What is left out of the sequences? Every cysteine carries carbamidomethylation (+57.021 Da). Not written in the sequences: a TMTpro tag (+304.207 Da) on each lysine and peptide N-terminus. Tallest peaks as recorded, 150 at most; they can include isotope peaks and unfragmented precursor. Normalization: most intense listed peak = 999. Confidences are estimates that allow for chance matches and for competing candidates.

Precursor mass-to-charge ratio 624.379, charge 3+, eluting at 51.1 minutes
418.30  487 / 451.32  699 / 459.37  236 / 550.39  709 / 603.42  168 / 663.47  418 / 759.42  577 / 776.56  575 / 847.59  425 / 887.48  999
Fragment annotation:
y1 +K: 451.32
y2 +V: 550.39
y3 +L: 663.47
y4 +L: 776.56
y5 +A: 847.59
b1 +I: 418.30
b4 +PED: 759.42
b5 +Q: 887.48
Assignment: IPEDQHALLVK
ID confidence: firm, 99%
PTMs: only the fixed ones | Elemental formula: C73[13C]14H145N17[15N]4O23 | Calculated mass: 1870.1173 Da | From protein: E3 UFM1-protein ligase 1 (UFL1, O94874) | Residues: 720-730 | Protein's organism: Homo sapiens | Precursor neutral mass: 1870.115 Da | Order taken from the database: P2-D4

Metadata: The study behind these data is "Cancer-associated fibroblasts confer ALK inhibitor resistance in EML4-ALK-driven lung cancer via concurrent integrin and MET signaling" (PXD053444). Species of origin: Homo sapiens. Recorded for this sample: run type: fraction series; extract: whole proteome (no phospho-enrichment); tmt channels: vehicle (DMSO) or ALK inhibitor (AL1), monoculture or coculture with fibroblasts, 4 replicates each; fraction: 15. Digested with trypsin. The instrument used was Q Exactive.